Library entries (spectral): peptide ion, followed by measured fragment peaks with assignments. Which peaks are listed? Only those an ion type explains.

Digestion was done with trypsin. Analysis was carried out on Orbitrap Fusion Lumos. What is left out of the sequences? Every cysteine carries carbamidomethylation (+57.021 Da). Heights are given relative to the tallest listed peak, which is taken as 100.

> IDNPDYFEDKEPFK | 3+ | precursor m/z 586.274
147.113|100 <y1>
201.123|59 <a2>
229.118|56 <b2>
294.181|38 <y2>
376.151|29 <internal-PDY>
391.234|70 <y3>
601.789|26 <y9^2+>
648.370|25 <y5>
707.829|90 <y11^2+>
763.396|24 <y6>
892.438|39 <y7>
1039.505|46 <y8>
1202.566|40 <y9>
1317.590|24 <y10>
1414.647|19 <y11>
Certainty: confident

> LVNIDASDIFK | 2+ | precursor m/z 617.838
120.081|11 <imm. F>
129.102|8 <y1-H2O>
130.086|4 <y1-NH3>
147.113|8 <y1>
185.165|100 <a2>
187.071|3 <internal-DA>
200.139|33 <internal-NI-CO>
201.123|4 <internal-ID-CO>
213.160|39 <b2>
214.118|9 <internal-VN>
228.134|11 <internal-NI>
229.118|4 <internal-ID>
261.159|2 <internal-IF>
274.104|4 <internal-DAS>
276.169|3 <y2-H2O>
294.181|22 <y2>
316.150|2 <internal-SDI>
327.203|32 <b3>
343.161|6 <internal-NID>
387.188|3 <internal-IDAS>
389.131|15 <internal-DASD>
407.266|13 <y3>
414.198|5 <internal-NIDA>
522.292|7 <y4>
609.324|14 <y5>
680.360|30 <y6>
795.386|78 <y7>
908.470|27 <y8>
1004.499|2 <y9-H2O>
1005.487|11 <y9-NH3>
1022.512|87 <y9>
1104.551|3 <y10-NH3>
1121.580|9 <y10>
Certainty: confident